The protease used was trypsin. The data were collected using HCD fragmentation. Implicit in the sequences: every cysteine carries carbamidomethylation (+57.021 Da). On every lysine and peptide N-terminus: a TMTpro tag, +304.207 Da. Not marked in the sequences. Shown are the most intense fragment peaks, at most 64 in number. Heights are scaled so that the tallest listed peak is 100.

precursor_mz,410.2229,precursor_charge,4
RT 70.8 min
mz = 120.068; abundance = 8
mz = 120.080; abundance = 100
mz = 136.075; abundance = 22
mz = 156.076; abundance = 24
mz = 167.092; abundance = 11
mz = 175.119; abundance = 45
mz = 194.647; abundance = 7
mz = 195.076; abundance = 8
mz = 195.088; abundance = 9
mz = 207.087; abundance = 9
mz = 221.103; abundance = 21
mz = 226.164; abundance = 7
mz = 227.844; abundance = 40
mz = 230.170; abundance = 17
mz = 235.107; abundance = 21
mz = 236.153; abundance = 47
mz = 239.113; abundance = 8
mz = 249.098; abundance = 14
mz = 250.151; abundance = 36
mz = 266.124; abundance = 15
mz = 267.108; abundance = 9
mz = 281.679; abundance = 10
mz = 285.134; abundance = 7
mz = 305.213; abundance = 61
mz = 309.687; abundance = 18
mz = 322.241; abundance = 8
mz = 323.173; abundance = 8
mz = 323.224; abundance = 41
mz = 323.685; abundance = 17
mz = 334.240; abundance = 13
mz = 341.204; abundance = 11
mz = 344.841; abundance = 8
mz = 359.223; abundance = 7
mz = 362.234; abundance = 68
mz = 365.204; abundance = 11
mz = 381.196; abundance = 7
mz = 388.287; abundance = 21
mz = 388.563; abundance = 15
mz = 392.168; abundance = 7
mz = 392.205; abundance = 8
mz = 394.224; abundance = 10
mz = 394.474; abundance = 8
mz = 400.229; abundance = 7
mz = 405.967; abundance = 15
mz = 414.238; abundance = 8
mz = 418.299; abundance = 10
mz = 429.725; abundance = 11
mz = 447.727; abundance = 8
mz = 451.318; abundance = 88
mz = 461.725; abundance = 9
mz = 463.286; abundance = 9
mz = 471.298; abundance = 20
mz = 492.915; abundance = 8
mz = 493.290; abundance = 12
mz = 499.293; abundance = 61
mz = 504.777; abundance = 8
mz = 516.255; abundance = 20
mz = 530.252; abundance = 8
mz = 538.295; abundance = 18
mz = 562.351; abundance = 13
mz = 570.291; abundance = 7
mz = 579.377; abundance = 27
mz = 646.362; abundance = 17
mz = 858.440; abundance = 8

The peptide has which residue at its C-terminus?
Lysine [K].

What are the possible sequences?
GHFM[+15.9949]EHQK
Confidence: secure

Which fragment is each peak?
451.32 y1, 226.16 y1++, 579.38 y2, 570.29 y6++, 362.23 b1, 499.29 b2, 250.15 b2++, 646.36 b3, 323.69 b3++, 461.73 b5++, 530.25 b6++, 562.35 y2-NH3, 281.68 y2-NH3++, 414.24 y4-H2O++, 538.30 y6-CH4SO++, 858.44 b5-CH4SO, 334.24 a1, 471.30 a2, 394.22 parent-CH4SO++++, 405.97 parent-NH3++++, 239.11 int EH-CO, 249.10 int EH-H2O, 266.12 int HQ, 267.11 int EH, 285.13 int HF, 120.08 immonium F, 305.21 cleaved tag, 394.47 parent-CH4SO++++ isotope